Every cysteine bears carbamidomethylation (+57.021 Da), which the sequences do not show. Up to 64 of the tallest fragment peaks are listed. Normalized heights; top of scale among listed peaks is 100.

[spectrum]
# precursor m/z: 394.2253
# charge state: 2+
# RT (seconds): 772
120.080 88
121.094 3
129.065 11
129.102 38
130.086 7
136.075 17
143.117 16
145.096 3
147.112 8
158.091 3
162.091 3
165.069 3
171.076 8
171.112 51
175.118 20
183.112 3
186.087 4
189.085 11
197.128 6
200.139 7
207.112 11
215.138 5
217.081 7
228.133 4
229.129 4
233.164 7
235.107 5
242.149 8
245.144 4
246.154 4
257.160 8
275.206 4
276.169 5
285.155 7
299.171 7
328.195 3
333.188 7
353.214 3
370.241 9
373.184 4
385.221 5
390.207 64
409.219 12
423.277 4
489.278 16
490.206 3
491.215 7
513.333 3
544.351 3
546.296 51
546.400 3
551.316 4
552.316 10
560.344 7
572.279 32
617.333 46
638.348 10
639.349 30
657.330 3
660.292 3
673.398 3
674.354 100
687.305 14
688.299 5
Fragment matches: [(175.118, "y1"), (333.188, "y3"), (390.207, "y4"), (489.278, "y5"), (245.144, "y5++"), (546.296, "y6"), (617.333, "y7"), (674.354, "y8"), (171.112, "b2"), (242.149, "b3"), (299.171, "b4"), (158.091, "y1-NH3"), (373.184, "y4-NH3"), (657.330, "y8-NH3"), (143.117, "a2"), (385.221, "parent-H2O++"), (129.065, "int. GA"), (186.087, "int. GAG"), (228.133, "int. AGV"), (285.155, "int. GAGV")]
Assignment: LGAGVGASR, probability 98%
Mods: none | Chemical formula: C32H58N12O11 | Mass error: +1.6 ppm | Matched intensity: 50% | Backbone bonds with an ion: 7 of 8 | Protein: Probable electron transfer flavoprotein subunit alpha, mitochondrial (F27D4.1, Q93615) | Residues: 242-250 | Protein's organism: Caenorhabditis elegans

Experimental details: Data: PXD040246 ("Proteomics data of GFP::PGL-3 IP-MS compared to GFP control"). Organism of origin: Caenorhabditis elegans. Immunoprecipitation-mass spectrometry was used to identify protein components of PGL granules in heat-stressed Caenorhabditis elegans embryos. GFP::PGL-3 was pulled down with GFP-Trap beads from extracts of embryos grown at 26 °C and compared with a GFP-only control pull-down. Proteins were digested with trypsin. Mass spectrometer Orbitrap Exploris 480, fragmentation HCD.